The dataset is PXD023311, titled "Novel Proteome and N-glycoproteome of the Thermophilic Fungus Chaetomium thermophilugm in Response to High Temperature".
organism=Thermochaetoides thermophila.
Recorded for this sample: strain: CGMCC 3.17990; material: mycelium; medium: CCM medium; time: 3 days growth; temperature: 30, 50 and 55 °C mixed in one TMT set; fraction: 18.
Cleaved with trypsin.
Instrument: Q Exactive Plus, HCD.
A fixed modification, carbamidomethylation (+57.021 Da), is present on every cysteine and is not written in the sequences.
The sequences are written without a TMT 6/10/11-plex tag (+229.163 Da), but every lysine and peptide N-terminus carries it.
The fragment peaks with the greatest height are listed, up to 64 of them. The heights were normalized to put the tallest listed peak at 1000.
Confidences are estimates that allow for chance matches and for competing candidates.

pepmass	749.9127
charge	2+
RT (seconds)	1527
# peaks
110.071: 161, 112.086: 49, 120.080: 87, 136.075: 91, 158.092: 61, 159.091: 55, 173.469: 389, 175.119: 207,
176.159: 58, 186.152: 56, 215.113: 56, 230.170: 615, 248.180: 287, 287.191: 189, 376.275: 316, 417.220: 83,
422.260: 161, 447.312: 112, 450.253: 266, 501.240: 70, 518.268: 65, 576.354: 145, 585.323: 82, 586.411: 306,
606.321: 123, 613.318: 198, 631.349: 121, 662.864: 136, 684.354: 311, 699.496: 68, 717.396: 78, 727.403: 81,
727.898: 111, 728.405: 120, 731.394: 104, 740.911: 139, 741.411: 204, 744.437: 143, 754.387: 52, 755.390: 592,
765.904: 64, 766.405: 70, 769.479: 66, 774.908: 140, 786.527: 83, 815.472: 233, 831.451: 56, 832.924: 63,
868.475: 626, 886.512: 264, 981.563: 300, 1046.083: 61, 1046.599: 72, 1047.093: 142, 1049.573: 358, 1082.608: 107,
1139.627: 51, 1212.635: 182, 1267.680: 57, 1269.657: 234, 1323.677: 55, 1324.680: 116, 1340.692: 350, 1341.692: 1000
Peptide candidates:
#1 GYYAALLTGQGR 0.99
Modifications: only the fixed ones
Elemental formula: C65[13C]4H108N17[15N]O19
Calculated mass: 1497.8143 Da
Intensity explained: 53%
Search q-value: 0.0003
Source protein: Iron-sulfur cluster assembly factor IBA57 homolog, mitochondrial (CTHT_0070650, G0SHN3)
Residues: 126-137
Organism: Chaetomium thermophilum
Observed mass: 1497.811 Da
Residues whose order the peaks leave open: none
Identified fragments:
112.086,immonium R-NH3
136.075,immonium Y
158.092,y1-NH3
175.119,y1
215.113,y2-NH3
230.170,tag ion
287.191,b1
417.220,y4
422.260,a2
450.253,b2
501.240,y5-NH3
518.268,y5
585.323,a3
613.318,b3
631.349,y6
684.354,b4
727.403,y7-NH3
740.911,p-H2O 2+
741.411,p-H2O 2+ M+1
744.437,y7
755.390,b5
815.472,y8
868.475,b6
886.512,y9
981.563,b7
1049.573,y10
1082.608,b8
1139.627,b9
1212.635,y11
1267.680,b10